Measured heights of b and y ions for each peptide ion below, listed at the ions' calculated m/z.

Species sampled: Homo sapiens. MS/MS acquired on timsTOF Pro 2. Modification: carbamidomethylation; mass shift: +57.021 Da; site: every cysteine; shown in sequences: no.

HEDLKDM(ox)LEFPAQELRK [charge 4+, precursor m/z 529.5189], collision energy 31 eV
267.109	325 <b2>
312.161	343 <b5(2+)>
382.136	459 <b3>
416.298	244 <y3>
421.248	999 <y7(2+)>
443.192	494 <b7(2+)>
495.220	232 <b4>
545.341	337 <y4>
559.304	395 <y9(2+)>
564.255	447 <b9(2+)>
623.315	552 <b5>
637.790	668 <b10(2+)>
673.399	389 <y5>
721.835	418 <b12(2+)>
744.436	354 <y6>
785.864	552 <b13(2+)>
841.489	517 <y7>
988.557	180 <y8>
1127.504	186 <b9>

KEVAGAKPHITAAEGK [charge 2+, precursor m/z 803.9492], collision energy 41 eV
357.213	508 <b3>
404.214	431 <y4>
475.251	465 <y5>
485.272	801 <b5>
556.309	999 <b6>
576.299	396 <y6>
684.404	284 <b7>
689.383	508 <y7>
923.495	456 <y9>
1031.600	439 <b10>
1051.589	500 <y10>
1122.627	207 <y11>
1132.647	560 <b11>
1179.648	715 <y12>
1203.684	439 <b12>
1250.685	551 <y13>
1349.754	491 <y14>
1478.796	190 <y15>

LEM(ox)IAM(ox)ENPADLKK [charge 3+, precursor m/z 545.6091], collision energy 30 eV
388.292	538 <y3>
390.169	819 <b3>
503.253	521 <b4>
531.268	999 <y9(2+)>
574.291	521 <b5>
574.356	658 <y5>
623.329	828 <y11(2+)>
671.409	77 <y6>
696.847	751 <y12(2+)>
785.452	879 <y7>
914.494	359 <y8>
964.411	401 <b8>
1132.567	248 <y10>

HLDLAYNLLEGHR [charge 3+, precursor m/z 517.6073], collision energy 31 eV
312.178	565 <y2>
366.177	309 <b3>
369.199	565 <y3>
414.206	476 <b7(2+)>
419.730	497 <y7(2+)>
479.261	277 <b4>
498.242	805 <y4>
527.290	429 <b9(2+)>
550.298	690 <b5>
593.322	319 <y10(2+)>
611.326	335 <y5>
713.362	570 <b6>
724.410	439 <y6>
827.405	999 <b7>
838.453	481 <y7>
940.489	261 <b8>
1001.516	58 <y8>
1053.573	277 <b9>
1072.553	204 <y9>

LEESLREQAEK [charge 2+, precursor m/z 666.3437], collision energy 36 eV
459.209	838 <b4>
728.394	999 <b6>
760.395	204 <y6>
857.436	763 <b7>
873.479	913 <y7>
960.511	601 <y8>
985.495	451 <b8>
1056.532	204 <b9>
1089.553	311 <y9>
1185.575	634 <b10>

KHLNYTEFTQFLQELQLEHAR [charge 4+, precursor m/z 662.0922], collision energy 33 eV
383.215	354 <y3>
433.746	308 <y7(2+)>
443.725	411 <b7(2+)>
512.258	365 <y4>
517.259	331 <b8(2+)>
567.783	342 <b9(2+)>
618.838	605 <y10(2+)>
625.342	274 <y5>
692.373	999 <y11(2+)>
705.346	617 <b11(2+)>
753.400	434 <y6>
756.402	599 <y12(2+)>
757.399	605 <b6>
866.484	114 <y7>
886.442	428 <b7>
944.981	497 <y15(2+)>
995.505	342 <y16(2+)>
995.527	274 <y8>
1033.510	297 <b8>
1123.585	451 <y9>
1134.558	291 <b9>
1236.670	183 <y10>
1383.738	211 <y11>
1409.685	126 <b11>

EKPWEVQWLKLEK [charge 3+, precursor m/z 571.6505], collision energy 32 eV
389.239	666 <y3>
517.334	822 <y4>
586.837	801 <y9(2+)>
670.320	749 <b5>
679.877	260 <y10(2+)>
728.403	884 <y11(2+)>
769.388	989 <b6>
816.498	645 <y6>
944.556	479 <y7>
1043.625	999 <y8>
1172.667	552 <y9>
1358.747	302 <y10>

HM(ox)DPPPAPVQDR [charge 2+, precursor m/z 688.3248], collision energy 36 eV
285.102	527 <b2>
400.129	623 <b3>
418.204	456 <y3>
614.326	687 <y5>
685.363	599 <y6>
762.324	416 <b7>
782.416	519 <y7>
879.468	360 <y8>
958.445	336 <b9>
976.521	999 <y9>
1091.548	440 <y10>
1238.583	320 <y11>

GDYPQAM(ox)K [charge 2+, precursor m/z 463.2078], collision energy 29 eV
294.148	351 <y2>
365.185	431 <y3>
433.172	422 <b4>
493.244	204 <y4>
590.297	999 <y5>
753.360	98 <y6>
779.303	391 <b7>

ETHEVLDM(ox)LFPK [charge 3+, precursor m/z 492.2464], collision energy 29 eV
383.694	887 <y6(2+)>
391.234	961 <y3>
497.199	861 <b4>
504.318	799 <y4>
596.267	999 <b5>
651.353	724 <y5>
709.352	712 <b6>
766.380	874 <y6>
824.378	325 <b7>
971.414	887 <b8>

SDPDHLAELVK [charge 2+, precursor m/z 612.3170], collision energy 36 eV
203.066	469 <b2>
246.181	497 <y2>
359.265	143 <y3>
488.308	425 <y4>
552.205	387 <b5>
559.345	311 <y5>
665.289	655 <b6>
672.429	344 <y6>
736.326	225 <b7>
809.488	335 <y7>
865.369	951 <b8>
924.515	435 <y8>
978.453	712 <b9>
1021.568	999 <y9>
1077.521	163 <b10>
1136.595	234 <y10>